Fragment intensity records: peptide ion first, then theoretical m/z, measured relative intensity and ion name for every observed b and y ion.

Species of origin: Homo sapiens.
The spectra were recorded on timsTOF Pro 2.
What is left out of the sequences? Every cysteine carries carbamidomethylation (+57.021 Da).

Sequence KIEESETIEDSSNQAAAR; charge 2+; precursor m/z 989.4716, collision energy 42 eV
<peaks>
Mz 1348.611; i 10; assignment b12+,
Mz 1174.547; i 38; assignment b10+,
Mz 1161.549; i 59; assignment y11+,
Mz 1059.520; i 49; assignment b9+,
Mz 1048.465; i 49; assignment y10+,
Mz 817.394; i 100; assignment b7+,
Mz 804.396; i 39; assignment y8+
</peaks>

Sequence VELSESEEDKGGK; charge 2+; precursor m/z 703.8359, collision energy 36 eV
<peaks>
Mz 1203.538; i 12; assignment b11+,
Mz 1178.554; i 64; assignment y11+,
Mz 1065.469; i 41; assignment y10+,
Mz 849.395; i 64; assignment y8+,
Mz 762.363; i 10; assignment y7+,
Mz 389.251; i 81; assignment y4+,
Mz 342.202; i 100; assignment b3+
</peaks>

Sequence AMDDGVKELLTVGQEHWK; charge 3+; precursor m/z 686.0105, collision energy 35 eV
<peaks>
Mz 1339.700; i 35; assignment y11+,
Mz 1173.582; i 36; assignment b11+,
Mz 1097.574; i 53; assignment y9+,
Mz 1072.534; i 54; assignment b10+,
Mz 992.993; i 43; assignment y17++,
Mz 984.490; i 81; assignment y8+,
Mz 959.450; i 76; assignment b9+,
Mz 927.473; i 65; assignment y16++,
Mz 883.442; i 44; assignment y7+,
Mz 869.960; i 63; assignment y15++,
Mz 846.366; i 100; assignment b8+,
Mz 812.446; i 65; assignment y14++,
Mz 784.374; i 67; assignment y6+,
Mz 734.401; i 84; assignment y12++,
Mz 727.352; i 45; assignment y5+,
Mz 717.324; i 44; assignment b7+,
Mz 599.294; i 79; assignment y4+,
Mz 589.229; i 81; assignment b6+,
Mz 587.295; i 46; assignment b11++,
Mz 549.291; i 42; assignment y9++,
Mz 492.749; i 47; assignment y8++,
Mz 490.160; i 73; assignment b5+,
Mz 470.251; i 59; assignment y3+,
Mz 442.225; i 70; assignment y7++,
Mz 433.139; i 35; assignment b4+,
Mz 392.690; i 47; assignment y6++,
Mz 318.112; i 57; assignment b3+
</peaks>

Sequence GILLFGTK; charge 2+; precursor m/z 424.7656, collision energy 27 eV
<peaks>
Mz 678.419; i 100; assignment y6+,
Mz 601.371; i 52; assignment b6+,
Mz 565.334; i 59; assignment y5+,
Mz 452.250; i 46; assignment y4+,
Mz 397.281; i 8; assignment b4+,
Mz 305.182; i 55; assignment y3+,
Mz 284.197; i 49; assignment b3+,
Mz 248.160; i 38; assignment y2+
</peaks>

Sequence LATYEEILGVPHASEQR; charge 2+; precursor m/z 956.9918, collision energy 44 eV
<peaks>
Mz 1481.763; i 7; assignment b14+,
Mz 1093.575; i 100; assignment y10+,
Mz 1089.583; i 28; assignment b10+,
Mz 990.514; i 69; assignment b9+,
Mz 980.491; i 67; assignment y9+,
Mz 933.493; i 80; assignment b8+,
Mz 824.401; i 76; assignment y7+,
Mz 820.409; i 63; assignment b7+,
Mz 707.325; i 55; assignment b6+
</peaks>

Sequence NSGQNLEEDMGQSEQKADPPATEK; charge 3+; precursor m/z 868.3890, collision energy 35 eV
<peaks>
Mz 1303.522; i 53; assignment b12+,
Mz 1201.542; i 40; assignment y22++,
Mz 1109.002; i 44; assignment y20++,
Mz 1051.981; i 48; assignment y19++,
Mz 995.439; i 100; assignment y18++,
Mz 981.411; i 47; assignment b18++,
Mz 866.396; i 92; assignment y16++,
Mz 743.363; i 37; assignment y14++,
Mz 743.332; i 34; assignment b7+,
Mz 642.346; i 61; assignment y6+,
Mz 614.289; i 25; assignment b6+,
Mz 501.205; i 45; assignment b5+,
Mz 387.162; i 55; assignment b4+
</peaks>

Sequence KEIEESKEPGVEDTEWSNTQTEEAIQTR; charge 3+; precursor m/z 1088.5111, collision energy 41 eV
<peaks>
Mz 1430.654; i 68; assignment b25++,
Mz 1377.661; i 56; assignment y12+,
Mz 1374.112; i 66; assignment b24++,
Mz 1146.025; i 72; assignment y20++,
Mz 973.484; i 57; assignment b8+,
Mz 947.479; i 68; assignment y8+,
Mz 850.897; i 30; assignment b15++,
Mz 645.818; i 100; assignment y11++,
Mz 517.309; i 84; assignment y4+
</peaks>

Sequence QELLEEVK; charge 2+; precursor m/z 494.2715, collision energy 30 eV
<peaks>
Mz 859.477; i 29; assignment y7+,
Mz 841.430; i 10; assignment b7+,
Mz 742.362; i 18; assignment b6+,
Mz 730.435; i 55; assignment y6+,
Mz 617.350; i 68; assignment y5+,
Mz 504.266; i 100; assignment y4+,
Mz 375.224; i 36; assignment y3+,
Mz 371.193; i 43; assignment b3+,
Mz 246.181; i 44; assignment y2+
</peaks>

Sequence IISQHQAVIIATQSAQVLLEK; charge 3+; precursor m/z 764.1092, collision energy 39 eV
<peaks>
Mz 1187.663; i 15; assignment y11+,
Mz 1174.694; i 21; assignment b11+,
Mz 1116.626; i 31; assignment y10+,
Mz 1103.657; i 26; assignment b10+,
Mz 1015.578; i 42; assignment y9+,
Mz 990.573; i 65; assignment b9+,
Mz 887.520; i 43; assignment y8+,
Mz 877.489; i 45; assignment b8+,
Mz 800.488; i 55; assignment y7+,
Mz 729.451; i 9; assignment y6+,
Mz 707.383; i 24; assignment b6+,
Mz 702.404; i 64; assignment b13++,
Mz 650.877; i 43; assignment y12++,
Mz 601.392; i 47; assignment y5+,
Mz 502.324; i 100; assignment y4+,
Mz 495.790; i 35; assignment b9++,
Mz 439.248; i 62; assignment b8++,
Mz 354.195; i 54; assignment b6++
</peaks>

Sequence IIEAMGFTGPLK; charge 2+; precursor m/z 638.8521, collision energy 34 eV
<peaks>
Mz 1163.613; i 22; assignment y11+,
Mz 1050.529; i 76; assignment y10+,
Mz 921.486; i 78; assignment y9+,
Mz 850.449; i 77; assignment y8+,
Mz 719.409; i 100; assignment y7+,
Mz 662.387; i 51; assignment y6+,
Mz 558.296; i 56; assignment b5+,
Mz 515.319; i 52; assignment y5+,
Mz 427.255; i 54; assignment b4+,
Mz 414.271; i 56; assignment y4+,
Mz 357.250; i 68; assignment y3+,
Mz 356.218; i 54; assignment b3+
</peaks>

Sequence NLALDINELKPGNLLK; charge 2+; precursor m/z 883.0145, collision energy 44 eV
<peaks>
Mz 1537.895; i 28; assignment y14+,
Mz 1466.858; i 33; assignment y13+,
Mz 1392.748; i 37; assignment b13+,
Mz 1353.774; i 33; assignment y12+,
Mz 1278.705; i 56; assignment b12+,
Mz 1238.747; i 24; assignment y11+,
Mz 1125.663; i 55; assignment y10+,
Mz 1124.631; i 24; assignment b10+,
Mz 996.536; i 38; assignment b9+,
Mz 883.452; i 50; assignment b8+,
Mz 882.577; i 55; assignment y8+,
Mz 769.493; i 58; assignment y7+,
Mz 754.409; i 71; assignment b7+,
Mz 641.398; i 100; assignment y6+,
Mz 640.366; i 29; assignment b6+,
Mz 527.282; i 38; assignment b5+,
Mz 487.324; i 48; assignment y4+,
Mz 373.281; i 51; assignment y3+,
Mz 299.171; i 73; assignment b3+,
Mz 228.134; i 76; assignment b2+
</peaks>

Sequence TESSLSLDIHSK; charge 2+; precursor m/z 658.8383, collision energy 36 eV
<peaks>
Mz 1170.564; i 63; assignment b11+,
Mz 1086.579; i 5; assignment y10+,
Mz 999.547; i 18; assignment y9+,
Mz 912.515; i 18; assignment y8+,
Mz 799.431; i 84; assignment y7+,
Mz 712.399; i 33; assignment y6+,
Mz 599.315; i 57; assignment y5+,
Mz 484.288; i 6; assignment y4+,
Mz 371.204; i 41; assignment y3+,
Mz 318.130; i 100; assignment b3+
</peaks>

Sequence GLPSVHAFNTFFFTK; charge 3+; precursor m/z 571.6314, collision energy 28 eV
<peaks>
Mz 1445.721; i 29; assignment y12+,
Mz 1122.562; i 34; assignment y9+,
Mz 1051.525; i 22; assignment y8+,
Mz 904.456; i 29; assignment y7+,
Mz 790.413; i 14; assignment y6+,
Mz 771.891; i 100; assignment y13++,
Mz 723.364; i 50; assignment y12++,
Mz 689.366; i 24; assignment y5+,
Mz 679.848; i 58; assignment y11++,
Mz 630.314; i 53; assignment y10++,
Mz 542.297; i 31; assignment y4+,
Mz 405.219; i 49; assignment b8++,
Mz 395.229; i 44; assignment y3+,
Mz 248.160; i 23; assignment y2+
</peaks>